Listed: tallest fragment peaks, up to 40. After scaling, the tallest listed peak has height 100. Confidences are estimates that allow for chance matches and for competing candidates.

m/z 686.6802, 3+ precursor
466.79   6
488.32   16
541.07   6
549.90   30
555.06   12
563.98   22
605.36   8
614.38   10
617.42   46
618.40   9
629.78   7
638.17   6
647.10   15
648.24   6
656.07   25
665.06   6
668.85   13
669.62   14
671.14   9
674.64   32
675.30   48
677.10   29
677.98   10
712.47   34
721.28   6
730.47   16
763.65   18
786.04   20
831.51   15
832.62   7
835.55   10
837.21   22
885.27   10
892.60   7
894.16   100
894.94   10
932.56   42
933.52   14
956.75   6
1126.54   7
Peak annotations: y5 (488.32) | y6 +E (617.42) | y7 +I (730.47) | y8 +T (831.51) | y9 +T (932.56) | y9^2 (466.79) | y13^2 (671.14) | y15^2 +NA (763.65) | y16^2 +F (837.21) | y17^2 +N (894.16) | b11 (1126.54) | b11^2 (563.98) | b12^2 +T (614.38) | b13^2 +T (665.06) | b14^2 +I (721.28) | b15^2 +E (786.04) | b16^2 +V (835.55) | b17^2 +N (892.60) | b19^2 +AG (956.75) | b11-H2O^2 (555.06) | b12-H2O^2 (605.36) | b13-H2O^2 (656.07) | b14-H2O^2 or y7-H2O (712.47) | y6 isotope (618.40) | y8 isotope (832.62) | y9 isotope (933.52)
Candidate: DGVNFNAAHTVTTIEVNAGK 99%
Mass error: +0.5 ppm
Share of listed intensity explained: 68%
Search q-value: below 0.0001
Precursor neutral mass: 2057.019 Da

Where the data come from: Species listed for the study: Bathymodiolus thermophilus and Bathymodiolus azoricus. Experimental condition: material: gill tissue. The digesting enzyme was trypsin. Fragment m/z values are accurate only to about 0.5.